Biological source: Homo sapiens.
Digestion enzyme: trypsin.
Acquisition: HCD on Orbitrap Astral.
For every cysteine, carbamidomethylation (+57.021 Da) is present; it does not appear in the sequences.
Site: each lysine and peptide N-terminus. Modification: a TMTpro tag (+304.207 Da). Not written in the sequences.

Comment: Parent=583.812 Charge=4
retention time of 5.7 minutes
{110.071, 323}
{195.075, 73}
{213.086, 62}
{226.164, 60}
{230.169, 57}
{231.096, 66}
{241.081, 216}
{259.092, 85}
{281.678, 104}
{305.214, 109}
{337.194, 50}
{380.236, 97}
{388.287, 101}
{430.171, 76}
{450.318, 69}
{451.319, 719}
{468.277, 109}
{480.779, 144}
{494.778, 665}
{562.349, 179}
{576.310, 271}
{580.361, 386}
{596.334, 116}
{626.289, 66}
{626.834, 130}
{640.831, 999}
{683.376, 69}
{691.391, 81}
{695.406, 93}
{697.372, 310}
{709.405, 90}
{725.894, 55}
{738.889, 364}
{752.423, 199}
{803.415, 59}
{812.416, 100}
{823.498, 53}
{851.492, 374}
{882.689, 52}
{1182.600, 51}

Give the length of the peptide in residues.
It contains 14 residues.

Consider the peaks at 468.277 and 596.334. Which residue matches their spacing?
The gap is 128.057, which matches glutamine (Q), residue mass 128.059.

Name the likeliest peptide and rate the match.
1. YQVGVHYELTEEEK: 99%

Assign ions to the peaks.
110.071 is imm(H) | 213.086 is int. TE-18 | 226.164 is y1(2+) | 231.096 is int. TE | 241.081 is int. EE-18 | 259.092 is int. EE | 281.678 is y2-18(2+) | 305.214 is whole tag | 430.171 is int. HYE | 451.319 is y1 | 468.277 is b1 | 494.778 is b6(2+) | 562.349 is y2-18 | 576.310 is b7(2+) | 580.361 is y2 | 596.334 is b2 | 640.831 is b8(2+) | 691.391 is y3-18 | 695.406 is b3 | 697.372 is b9(2+) | 709.405 is y3 | 738.889 is b10-18(2+) | 752.423 is b4 | 803.415 is b11-18(2+) | 812.416 is b11(2+) | 823.498 is a5 | 851.492 is b5

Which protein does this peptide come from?
Cytoplasmic dynein 1 heavy chain 1 (DYNC1H1, Q14204), residues 1004 to 1017.

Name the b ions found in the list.
b1, b2, b3, b4, b5, b6, b7, b8, b9 and b11.

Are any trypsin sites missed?
The peptide contains none.

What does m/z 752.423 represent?
The ion b4 gives the peak at m/z 752.423; it corresponds to the first 4 residues (YQVG), charge 1+.